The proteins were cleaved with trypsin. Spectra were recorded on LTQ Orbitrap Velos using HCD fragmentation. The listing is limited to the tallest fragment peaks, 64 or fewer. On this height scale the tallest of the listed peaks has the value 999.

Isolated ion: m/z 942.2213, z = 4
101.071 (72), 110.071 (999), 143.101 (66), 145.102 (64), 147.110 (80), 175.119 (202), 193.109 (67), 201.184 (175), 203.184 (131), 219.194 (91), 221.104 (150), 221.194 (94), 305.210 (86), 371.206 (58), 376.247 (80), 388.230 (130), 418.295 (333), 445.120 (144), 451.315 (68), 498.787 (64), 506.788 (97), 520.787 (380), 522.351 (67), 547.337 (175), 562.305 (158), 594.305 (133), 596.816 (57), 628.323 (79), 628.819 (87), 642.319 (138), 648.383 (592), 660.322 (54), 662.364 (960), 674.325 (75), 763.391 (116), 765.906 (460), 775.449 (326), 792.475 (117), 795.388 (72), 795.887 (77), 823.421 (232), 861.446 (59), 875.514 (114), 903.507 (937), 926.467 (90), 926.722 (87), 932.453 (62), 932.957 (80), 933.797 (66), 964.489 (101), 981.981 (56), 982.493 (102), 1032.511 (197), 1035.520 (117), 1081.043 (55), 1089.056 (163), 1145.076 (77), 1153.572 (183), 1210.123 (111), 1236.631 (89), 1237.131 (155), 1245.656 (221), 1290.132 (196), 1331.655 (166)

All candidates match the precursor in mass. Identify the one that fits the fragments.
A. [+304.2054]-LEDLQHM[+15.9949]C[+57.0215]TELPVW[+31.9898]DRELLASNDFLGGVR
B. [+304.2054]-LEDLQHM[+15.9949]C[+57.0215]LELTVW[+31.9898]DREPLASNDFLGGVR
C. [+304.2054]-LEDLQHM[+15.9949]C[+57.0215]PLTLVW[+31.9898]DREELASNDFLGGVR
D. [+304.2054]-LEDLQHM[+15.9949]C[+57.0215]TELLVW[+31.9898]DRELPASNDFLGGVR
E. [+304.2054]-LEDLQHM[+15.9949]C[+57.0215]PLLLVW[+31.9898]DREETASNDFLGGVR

B, i.e. [+304.2054]-LEDLQHM[+15.9949]C[+57.0215]LELTVW[+31.9898]DREPLASNDFLGGVR. How many b and y ions match? 17 for A, 24 for B, 16 for C, 21 for D and 16 for E.

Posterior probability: 0.85
Fragment annotation: {"y1+": 175.119, "y4+": 388.230, "y6+": 648.383, "y9+": 964.489, "y10+": 1035.520, "y12+": 1245.656, "y14++": 765.906, "y15++": 823.421, "y16++": 932.453, "y17++": 981.981, "y18++": 1032.511, "y19++": 1089.056, "y20++": 1153.572, "y21++": 1210.123, "y22++": 1290.132, "b1+": 418.295, "b2+": 547.337, "b3+": 662.364, "b4+": 775.449, "b5+": 903.507, "b6++": 520.787, "b7++": 594.305, "b8++": 674.325, "b10++": 795.388, "y4-NH3+": 371.206, "y20-NH3++": 1145.076, "a5+": 875.514, "imm Q": 101.071, "imm H": 110.071, "cleaved tag": 305.210, "b10++ M+1": 795.887, "y16++ M+1": 932.957, "y17++ M+1": 982.493}